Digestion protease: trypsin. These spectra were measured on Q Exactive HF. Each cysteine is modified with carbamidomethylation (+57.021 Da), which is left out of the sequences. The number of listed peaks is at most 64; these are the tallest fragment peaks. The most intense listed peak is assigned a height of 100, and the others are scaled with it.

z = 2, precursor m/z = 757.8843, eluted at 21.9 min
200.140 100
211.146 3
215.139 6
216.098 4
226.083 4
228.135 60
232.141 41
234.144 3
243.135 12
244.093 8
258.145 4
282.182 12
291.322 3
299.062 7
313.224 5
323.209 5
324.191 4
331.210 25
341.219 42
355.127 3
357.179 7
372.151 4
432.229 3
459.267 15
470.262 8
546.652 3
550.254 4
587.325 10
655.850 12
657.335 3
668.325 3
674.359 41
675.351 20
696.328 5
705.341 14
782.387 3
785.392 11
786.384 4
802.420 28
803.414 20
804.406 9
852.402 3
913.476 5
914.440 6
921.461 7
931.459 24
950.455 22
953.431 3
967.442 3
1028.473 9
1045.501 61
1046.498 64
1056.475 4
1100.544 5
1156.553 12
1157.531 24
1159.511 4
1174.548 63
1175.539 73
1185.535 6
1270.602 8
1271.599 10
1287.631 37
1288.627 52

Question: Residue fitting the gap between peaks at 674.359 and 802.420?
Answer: The gap is 128.061, which matches glutamine (Q), residue mass 128.059.

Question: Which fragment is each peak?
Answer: 232.141 -> y2, 331.210 -> y3, 459.267 -> y4, 587.325 -> y5, 674.359 -> y6, 802.420 -> y7, 931.459 -> y8, 1045.501 -> y9, 1174.548 -> y10, 1287.631 -> y11, 228.135 -> b2, 341.219 -> b3, 470.262 -> b4, 657.335 -> y6-NH3, 785.392 -> y7-NH3, 914.440 -> y8-NH3, 1028.473 -> y9-NH3, 1157.531 -> y10-NH3, 1270.602 -> y11-NH3, 323.209 -> b3-H2O, 324.191 -> b3-NH3, 696.328 -> b6-NH3, 200.140 -> a2, 313.224 -> a3, 215.139 -> int LE-CO, 216.098 -> int QS, 226.083 -> int EN-H2O, 243.135 -> int LE, 244.093 -> int EN, 357.179 -> int LEN, 372.151 -> int NEQ, 1046.498 -> y9 13C, 1271.599 -> y11-NH3 13C, 1288.627 -> y11 13C

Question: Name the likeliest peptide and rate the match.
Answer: NLLENEQSQQVGR
Match confidence: near certain

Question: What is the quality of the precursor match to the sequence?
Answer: Using the theoretical m/z of 757.8815, one obtains an error of +3.7 ppm.

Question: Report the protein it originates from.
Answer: Apolipophorin isoform X1 (LOC113521068, A0A6J1X726), residues 555 to 567.

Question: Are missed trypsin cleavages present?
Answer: Zero missed sites.